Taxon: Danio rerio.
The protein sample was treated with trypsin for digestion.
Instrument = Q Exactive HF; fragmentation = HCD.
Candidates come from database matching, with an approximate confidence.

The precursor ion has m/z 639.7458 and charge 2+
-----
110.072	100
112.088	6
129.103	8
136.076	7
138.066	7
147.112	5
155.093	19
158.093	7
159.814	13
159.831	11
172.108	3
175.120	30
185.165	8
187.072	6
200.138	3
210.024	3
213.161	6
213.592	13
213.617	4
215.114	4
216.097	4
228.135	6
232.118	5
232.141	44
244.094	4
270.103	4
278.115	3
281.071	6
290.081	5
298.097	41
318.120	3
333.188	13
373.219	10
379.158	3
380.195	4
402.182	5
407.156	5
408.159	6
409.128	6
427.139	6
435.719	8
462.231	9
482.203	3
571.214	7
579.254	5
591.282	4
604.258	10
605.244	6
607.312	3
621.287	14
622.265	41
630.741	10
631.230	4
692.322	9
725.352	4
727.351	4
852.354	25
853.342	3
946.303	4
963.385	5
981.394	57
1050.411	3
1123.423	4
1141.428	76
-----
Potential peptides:
1. HC[Carbamidomethyl]EC[Carbamidomethyl]TEEGTR, confident, 99%
Modifications: carbamidomethylation on C2 and carbamidomethylation on C4
Molecular formula: C47H75N17O21S2
Calculated monoisotopic mass: 1277.4765 Da
Precursor mass error: +0.4 ppm
Backbone bonds with an ion: 7 of 9
From protein: Cullin-associated NEDD8-dissociated protein 1 (cand1, Q802V5)
Location: 939-948
Taxon: Danio rerio
Order not shown by the fragments: T5-E6, G8-T9
Fragment ions: {"110.072": "H immonium", "1141.428": "y9", "981.394": "y8", "298.097": "b2", "175.120": "y1", "852.354": "y7", "333.188": "y3", "630.741": "prec-H2O^2", "462.231": "y4", "692.322": "y6", "571.214": "y9^2", "158.093": "y1-NH3", "187.072": "EG internal", "409.128": "b6^2", "112.088": "R-NH3 immonium", "427.139": "b3", "963.385": "y8-H2O", "290.081": "C[Carbamidomethyl]E internal", "946.303": "b7", "1123.423": "y9-H2O", "270.103": "a2", "631.230": "prec-NH3^2"}